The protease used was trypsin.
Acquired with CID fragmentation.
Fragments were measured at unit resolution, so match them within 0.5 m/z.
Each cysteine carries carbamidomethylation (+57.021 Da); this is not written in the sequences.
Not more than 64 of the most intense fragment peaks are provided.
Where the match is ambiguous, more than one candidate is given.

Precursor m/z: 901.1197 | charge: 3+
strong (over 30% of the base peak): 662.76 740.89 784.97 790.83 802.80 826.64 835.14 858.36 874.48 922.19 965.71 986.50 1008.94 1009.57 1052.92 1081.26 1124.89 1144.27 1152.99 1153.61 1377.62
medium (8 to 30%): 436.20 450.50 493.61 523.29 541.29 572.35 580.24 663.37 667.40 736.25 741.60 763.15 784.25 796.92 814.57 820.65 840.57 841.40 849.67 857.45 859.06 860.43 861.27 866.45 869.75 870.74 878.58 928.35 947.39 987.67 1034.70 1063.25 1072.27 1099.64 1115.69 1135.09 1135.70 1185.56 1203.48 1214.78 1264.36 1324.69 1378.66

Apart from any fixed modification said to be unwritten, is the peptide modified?
Yes. Reportable: cyclisation to pyroglutamate on the N-terminus.

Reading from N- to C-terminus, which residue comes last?
Arginine [R].

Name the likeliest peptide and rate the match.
{"[-17.0265]-QLATGSGSSSSSTSRPQLSPTEINAVR": "99%"}

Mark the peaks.
572.35 is y5, 450.50 is y8^2+, 986.50 is y9, 1099.64 is y10, 1324.69 is y12, 740.89 is y13^2+, 835.14 is y15^2+, 878.58 is y16^2+, 922.19 is y17^2+, 965.71 is y18^2+, 1008.94 is y19^2+, 1052.92 is y20^2+, 1081.26 is y21^2+, 1124.89 is y22^2+, 1152.99 is y23^2+, 826.64 is y25^3+, 541.29 is b6, 1377.62 is b15, 858.36 is b18^2+, 1214.78 is b25^2+, 1264.36 is b26^2+, 436.20 is b5-H2O, 841.40 is b10-H2O, 928.35 is b11-H2O, 523.29 is b6-H2O or y14^3+, 580.24 is b7-H2O or y16-H2O^3+, 1203.48 is y24^2+ or b14-H2O, 987.67 is y9 isotope, 1378.66 is b15 isotope

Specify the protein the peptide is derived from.
Isoform 2 of Nucleolar protein 4 (Nol4, P60954-2, Mus musculus), residues 510 to 536; number of other genes with the same peptide: 2.

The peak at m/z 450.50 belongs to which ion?
The peak at m/z 450.50 is y8^2+: the last 8 residues (PTEINAVR), charge 2+.